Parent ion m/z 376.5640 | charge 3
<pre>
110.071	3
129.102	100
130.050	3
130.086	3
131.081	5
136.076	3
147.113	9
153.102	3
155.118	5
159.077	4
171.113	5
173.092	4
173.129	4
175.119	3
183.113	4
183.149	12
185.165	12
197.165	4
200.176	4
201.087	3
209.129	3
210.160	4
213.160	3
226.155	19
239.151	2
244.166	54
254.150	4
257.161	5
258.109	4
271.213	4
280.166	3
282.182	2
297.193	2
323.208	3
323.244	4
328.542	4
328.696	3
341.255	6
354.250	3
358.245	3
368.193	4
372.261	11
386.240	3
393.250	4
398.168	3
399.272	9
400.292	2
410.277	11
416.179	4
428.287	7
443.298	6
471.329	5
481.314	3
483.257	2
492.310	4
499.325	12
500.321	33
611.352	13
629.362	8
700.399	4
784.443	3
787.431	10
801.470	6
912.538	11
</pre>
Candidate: KVISAEGAKPK - 99%
Modifications: none; Chemical formula: C50H90N14O15; Protein: Heat shock protein hsp-1 (hsp-1, P09446); Location: 93-103; Precursor neutral mass: 1126.670 Da; Peptide ends: one end was not made by the enzyme
Marked peaks:
m/z 147.11: y1
m/z 244.17: y2
m/z 372.26: y3
m/z 443.30: y4
m/z 500.32: y5
m/z 629.36: y6
m/z 700.40: y7
m/z 787.43: y8
m/z 341.26: b3
m/z 428.29: b4
m/z 499.33: b5
m/z 129.10: y1-H2O
m/z 130.09: y1-NH3
m/z 226.16: y2-H2O
m/z 354.25: y3-H2O
m/z 210.16: b2-H2O
m/z 323.24: b3-H2O
m/z 410.28: b4-H2O
m/z 481.31: b5-H2O
m/z 200.18: a2
m/z 400.29: a4
m/z 471.33: a5
m/z 131.08: int(SA-CO)
m/z 159.08: int(SA)
m/z 173.09: int(AE-CO)
m/z 185.17: int(VI-CO)
m/z 201.09: int(AE)
m/z 213.16: int(VI)
m/z 257.16: int(GAK)
m/z 258.11: int(AEG)
m/z 297.19: int(AKP)

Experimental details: Origin (species): Caenorhabditis elegans. Proteins were proteolysed with chymotrypsin.